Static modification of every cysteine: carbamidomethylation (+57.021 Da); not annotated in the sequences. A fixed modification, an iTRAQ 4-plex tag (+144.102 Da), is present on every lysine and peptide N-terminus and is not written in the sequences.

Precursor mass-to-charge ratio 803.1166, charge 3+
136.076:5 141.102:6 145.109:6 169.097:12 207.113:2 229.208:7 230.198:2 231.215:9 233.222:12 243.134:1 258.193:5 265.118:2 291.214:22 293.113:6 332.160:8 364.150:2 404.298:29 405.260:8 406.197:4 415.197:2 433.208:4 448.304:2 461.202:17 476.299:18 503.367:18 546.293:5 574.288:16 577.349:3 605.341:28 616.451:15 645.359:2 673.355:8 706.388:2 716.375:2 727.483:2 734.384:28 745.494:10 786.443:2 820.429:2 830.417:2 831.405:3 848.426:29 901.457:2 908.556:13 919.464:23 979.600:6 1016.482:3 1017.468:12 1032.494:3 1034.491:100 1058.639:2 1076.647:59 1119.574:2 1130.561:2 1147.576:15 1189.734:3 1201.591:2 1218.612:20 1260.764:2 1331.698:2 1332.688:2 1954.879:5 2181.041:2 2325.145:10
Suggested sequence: LFAEENADLALPAYELVLK
How sure: confident, 99%
Elemental formula: C107[13C]6H179N23[15N]2O32 | Calculated monoisotopic mass: 2406.3290 Da | Error: -0.4 ppm | Matched intensity: 90% | Bonds covered: 18 of 18 | Source protein: Glycine--tRNA ligase alpha subunit (glyQ, B4RJG2) | Protein positions: 229-247 | Protein's organism: Neisseria gonorrhoeae
Peak identities:
136.076 immonium Y
141.102 int PA-CO
145.109 whole tag
169.097 int PA
230.198 a1
243.134 int EL
258.193 b1
265.118 int YE-CO
291.214 y1
293.113 int YE
332.160 int PAY
364.150 int AYE
404.298 y2
405.260 b2
406.197 int YEL
448.304 a3
461.202 int PAYE
476.299 b3
503.367 y3
574.288 int PAYEL
577.349 a4
605.341 b4
616.451 y4
673.355 int PAYELV
706.388 a5
716.375 b5-H2O
727.483 y5-H2O
734.384 b5
745.494 y5
820.429 a6
830.417 b6-H2O
831.405 b6-NH3
848.426 b6
901.457 b7-H2O
908.556 y6
919.464 b7
979.600 y7
1016.482 b8-H2O
1017.468 b8-NH3
1034.491 b8
1058.639 y8-H2O
1076.647 y8
1119.574 a9
1147.576 b9
1189.734 y9
1201.591 b10-NH3
1218.612 b10
1260.764 y10
1331.698 b11

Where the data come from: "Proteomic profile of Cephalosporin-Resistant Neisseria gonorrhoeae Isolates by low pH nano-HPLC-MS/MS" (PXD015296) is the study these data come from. The sample under study is from Neisseria gonorrhoeae. Sample details: material: cells; medium: GC agar; time: 20 h growth; extract: whole-cell lysate, tryptic peptides; itraq channels: reference strain ATCC 49226 (114) and three cephalosporin-resistant clinical isolates (115, 116, 117). Protein cleavage by trypsin. Measured on Q Exactive.